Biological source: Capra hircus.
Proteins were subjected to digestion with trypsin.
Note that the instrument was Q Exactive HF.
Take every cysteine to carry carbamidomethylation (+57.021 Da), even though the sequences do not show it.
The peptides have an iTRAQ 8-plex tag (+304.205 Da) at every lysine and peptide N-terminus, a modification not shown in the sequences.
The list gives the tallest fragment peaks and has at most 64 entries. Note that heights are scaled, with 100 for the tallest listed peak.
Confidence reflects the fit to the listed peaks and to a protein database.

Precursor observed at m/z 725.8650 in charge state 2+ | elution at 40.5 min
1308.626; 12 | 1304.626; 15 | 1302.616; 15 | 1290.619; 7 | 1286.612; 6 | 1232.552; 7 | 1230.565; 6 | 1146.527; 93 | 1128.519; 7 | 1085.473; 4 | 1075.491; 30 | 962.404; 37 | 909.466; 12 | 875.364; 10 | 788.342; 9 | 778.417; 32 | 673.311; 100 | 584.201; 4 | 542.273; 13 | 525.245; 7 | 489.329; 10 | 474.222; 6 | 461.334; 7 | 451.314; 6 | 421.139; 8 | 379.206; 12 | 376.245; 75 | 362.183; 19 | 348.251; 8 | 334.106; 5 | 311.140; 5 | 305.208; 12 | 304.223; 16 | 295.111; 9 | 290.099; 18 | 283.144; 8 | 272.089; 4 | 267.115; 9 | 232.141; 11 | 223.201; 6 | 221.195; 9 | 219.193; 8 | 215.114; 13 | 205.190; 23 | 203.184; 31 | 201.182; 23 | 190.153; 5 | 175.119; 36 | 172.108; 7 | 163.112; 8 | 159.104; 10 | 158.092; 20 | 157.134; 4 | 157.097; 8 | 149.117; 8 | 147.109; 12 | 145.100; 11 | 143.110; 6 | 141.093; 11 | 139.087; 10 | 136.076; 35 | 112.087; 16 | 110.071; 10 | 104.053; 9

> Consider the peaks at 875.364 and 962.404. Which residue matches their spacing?
Peak-to-peak difference 87.040; matches serine (S), residue mass 87.032.

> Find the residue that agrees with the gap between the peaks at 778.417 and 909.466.
Gap: 131.049 | Match: methionine (M) | Residue mass: 131.040

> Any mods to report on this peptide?
None.

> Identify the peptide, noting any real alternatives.
  AISSDMYFGR, 99%

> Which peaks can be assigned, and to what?
104.053 Imm-M | 112.087 Imm-R-NH3 | 136.076 Imm-Y | 158.092 y1-NH3 | 175.119 y1 | 215.114 y2-NH3 | 232.141 y2 | 267.115 internal MY-CO | 272.089 internal SSD-H2O | 283.144 internal YF-CO | 290.099 internal SSD | 295.111 internal MY | 311.140 internal YF | 334.106 internal SDM | 348.251 a1 | 362.183 y3-NH3 | 376.245 b1 | 379.206 y3 | 421.139 internal SSDM | 461.334 a2 | 489.329 b2 | 525.245 y4-NH3 | 542.273 y4 | 673.311 y5 | 778.417 b5 | 788.342 y6 | 875.364 y7 | 909.466 b6 | 962.404 y8 | 1075.491 y9

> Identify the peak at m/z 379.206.
At m/z 379.206 the ion is y3, which denotes the last 3 residues (FGR), charge 1+.